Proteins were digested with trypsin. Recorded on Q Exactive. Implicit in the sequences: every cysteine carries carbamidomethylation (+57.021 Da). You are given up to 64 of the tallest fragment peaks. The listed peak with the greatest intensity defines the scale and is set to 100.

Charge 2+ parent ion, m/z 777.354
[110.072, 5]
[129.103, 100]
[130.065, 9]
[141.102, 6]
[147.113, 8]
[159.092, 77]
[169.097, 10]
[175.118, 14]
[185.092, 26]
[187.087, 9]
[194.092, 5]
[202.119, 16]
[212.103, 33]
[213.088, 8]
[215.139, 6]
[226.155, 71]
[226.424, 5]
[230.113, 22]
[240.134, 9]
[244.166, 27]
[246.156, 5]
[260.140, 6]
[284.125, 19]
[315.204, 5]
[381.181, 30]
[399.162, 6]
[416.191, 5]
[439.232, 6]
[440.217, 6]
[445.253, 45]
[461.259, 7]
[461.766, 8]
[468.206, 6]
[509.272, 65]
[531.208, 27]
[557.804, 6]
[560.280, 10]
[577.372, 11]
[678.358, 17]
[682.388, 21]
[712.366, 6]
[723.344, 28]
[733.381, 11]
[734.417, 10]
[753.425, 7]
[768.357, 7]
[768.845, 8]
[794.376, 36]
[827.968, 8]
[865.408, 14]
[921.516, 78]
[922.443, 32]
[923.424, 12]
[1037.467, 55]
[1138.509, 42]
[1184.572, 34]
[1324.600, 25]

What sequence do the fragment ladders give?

Precursor: m/z 777.354; charge: 2+; neutral mass: 1552.693 Da.

y series, reading in from the C-terminus, initial value water plus a proton (19.018):
y1 175.118: +156.100 = R
y2 246.156: +71.038 = A
y4 445.253: +199.097 = a gap consistent with A + Q
y5 560.280: +115.027 = D
y6 723.344: +163.064 = Y
y7 794.376: +71.032 = A
y8 865.408: +71.032 = A
y9 922.443: +57.035 = G
y10 1037.467: +115.024 = D
y11 1138.509: +101.042 = T
y12 1324.600: +186.091 = W
From the last y ion to the whole peptide (MH+): 229.10 = a gap consistent with Q + T

b series (read from the N-terminus; start 1.007, a proton):
b2 230.113: +229.106 = a gap consistent with Q + T
b3 416.191: +186.078 = W

So far the sequence reads [229.106]WTDGAAYD[199.097]AR, with masses in place of the unread parts.

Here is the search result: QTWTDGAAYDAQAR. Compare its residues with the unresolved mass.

- QT: calculated 229.106, observed 229.106
- AQ: calculated 199.096, observed 199.097
Total: 1552.691 Da calculated, 1552.693 Da from the precursor.

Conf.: 99%
Marked peaks:
mz,ion
159.092,imm. W
175.118,y1
202.119,a2
212.103,b2-18
213.088,b2-17
230.113,b2
246.156,y2
399.162,b3-17
416.191,b3
445.253,y4
560.280,y5
723.344,y6
768.357,prec-18^2+
768.845,prec-17^2+
794.376,y7
865.408,y8
922.443,y9
1037.467,y10
1138.509,y11
1324.600,y12